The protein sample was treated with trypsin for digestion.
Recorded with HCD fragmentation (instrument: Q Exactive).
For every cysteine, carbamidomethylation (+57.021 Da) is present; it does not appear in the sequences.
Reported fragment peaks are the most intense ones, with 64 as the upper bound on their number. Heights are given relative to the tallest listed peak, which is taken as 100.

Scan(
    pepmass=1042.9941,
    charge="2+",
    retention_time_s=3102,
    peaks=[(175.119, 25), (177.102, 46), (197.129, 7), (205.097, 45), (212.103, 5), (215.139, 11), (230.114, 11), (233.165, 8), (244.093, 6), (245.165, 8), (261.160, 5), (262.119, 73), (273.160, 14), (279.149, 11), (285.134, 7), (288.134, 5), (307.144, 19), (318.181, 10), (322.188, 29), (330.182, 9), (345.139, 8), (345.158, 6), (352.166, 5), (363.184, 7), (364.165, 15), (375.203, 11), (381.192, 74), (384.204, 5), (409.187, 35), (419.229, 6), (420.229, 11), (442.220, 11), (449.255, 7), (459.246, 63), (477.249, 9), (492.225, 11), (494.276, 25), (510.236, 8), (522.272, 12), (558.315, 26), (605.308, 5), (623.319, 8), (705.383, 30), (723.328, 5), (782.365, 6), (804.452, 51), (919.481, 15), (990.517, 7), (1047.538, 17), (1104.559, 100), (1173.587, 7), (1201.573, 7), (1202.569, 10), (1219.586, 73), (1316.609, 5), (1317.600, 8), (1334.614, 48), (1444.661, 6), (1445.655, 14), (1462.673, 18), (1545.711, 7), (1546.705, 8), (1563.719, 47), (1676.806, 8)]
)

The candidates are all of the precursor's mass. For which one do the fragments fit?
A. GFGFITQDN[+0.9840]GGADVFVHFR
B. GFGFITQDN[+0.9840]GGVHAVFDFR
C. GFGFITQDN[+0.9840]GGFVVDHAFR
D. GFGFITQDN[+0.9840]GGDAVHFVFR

A.

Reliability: almost certain, 99%
Explained peaks: 175.119 y1+, 322.188 y2+, 459.246 y3+, 558.315 y4+, 705.383 y5+, 804.452 y6+, 919.481 y7+, 990.517 y8+, 1047.538 y9+, 1104.559 y10+, 1219.586 y11+, 1334.614 y12+, 1462.673 y13+, 1563.719 y14+, 782.365 y14++, 1676.806 y15+, 205.097 b2+, 262.119 b3+, 409.187 b4+, 522.272 b5+, 623.319 b6+, 442.220 y3-NH3+, 1201.573 y11-H2O+, 1202.569 y11-NH3+, 1316.609 y12-H2O+, 1444.661 y13-H2O+, 1445.655 y13-NH3+, 723.328 y13-NH3++, 1545.711 y14-H2O+, 1546.705 y14-NH3+, 605.308 b6-H2O+, 177.102 a2+, 381.192 a4+, 494.276 a5+, 197.129 int(IT-H2O), 212.103 int(TQ-H2O), 215.139 int(IT), 230.114 int(TQ), 233.165 int(FI-CO), 244.093 int(QD), 261.160 int(FI), 285.134 int(HF), 318.181 int(GFI), 345.139 int(TQD), 352.166 int(FGF), 384.204 int(FVH), 419.229 int(GFIT)